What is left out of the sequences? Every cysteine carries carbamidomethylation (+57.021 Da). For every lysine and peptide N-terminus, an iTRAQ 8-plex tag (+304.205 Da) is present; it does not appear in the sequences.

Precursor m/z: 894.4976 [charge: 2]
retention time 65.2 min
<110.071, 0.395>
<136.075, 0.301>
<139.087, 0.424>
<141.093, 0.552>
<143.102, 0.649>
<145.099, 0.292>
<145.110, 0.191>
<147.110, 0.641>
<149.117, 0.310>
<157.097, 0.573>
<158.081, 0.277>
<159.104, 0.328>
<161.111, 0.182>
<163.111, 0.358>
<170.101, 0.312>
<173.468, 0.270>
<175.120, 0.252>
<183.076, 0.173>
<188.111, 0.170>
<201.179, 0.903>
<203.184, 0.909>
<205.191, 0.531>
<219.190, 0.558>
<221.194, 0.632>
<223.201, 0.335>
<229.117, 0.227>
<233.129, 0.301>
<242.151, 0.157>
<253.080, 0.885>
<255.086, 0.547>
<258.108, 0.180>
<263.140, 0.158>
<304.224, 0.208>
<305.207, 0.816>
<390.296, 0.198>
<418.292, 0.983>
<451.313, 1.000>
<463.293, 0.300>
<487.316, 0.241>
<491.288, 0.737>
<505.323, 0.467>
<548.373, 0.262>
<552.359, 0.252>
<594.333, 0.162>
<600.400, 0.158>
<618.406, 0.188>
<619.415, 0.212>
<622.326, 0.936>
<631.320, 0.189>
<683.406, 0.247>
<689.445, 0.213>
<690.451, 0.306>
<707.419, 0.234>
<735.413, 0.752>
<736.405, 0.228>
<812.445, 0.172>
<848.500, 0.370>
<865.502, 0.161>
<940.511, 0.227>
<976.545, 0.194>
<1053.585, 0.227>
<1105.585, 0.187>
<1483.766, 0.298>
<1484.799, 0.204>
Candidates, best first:
1) WMIIQEMTK - 99%
Mods: only the fixed ones | Formula: C67[13C]14H134N18[15N]2O20S2 | Explained intensity: 25% | Bonds covered: 8 of 8 | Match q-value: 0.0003 | Observed mass: 1786.981 Da
Explained peaks: 451.313 y1, 622.326 b2, 735.413 b3, 491.288 b1, 848.500 b4, 463.293 a1, 552.359 y2, 683.406 y3, 707.419 a3, 940.511 y5, 1053.585 y6, 976.545 b5, 1105.585 b6, 812.445 y4, 594.333 a2

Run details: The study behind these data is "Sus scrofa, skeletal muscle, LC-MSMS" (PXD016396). The sample originates from Sus scrofa domesticus. Recorded for this sample: run type: fraction series; strain: Duroc x Landrace x Large White crossbred; material: longissimus dorsi skeletal muscle; multiplexed diets: control (1.31% lysine), lysine deficiency (0.83% lysine), lysine rescue, pooled reference; fraction: 8. The enzyme used for digestion was trypsin. Instrument: Orbitrap Fusion, HCD.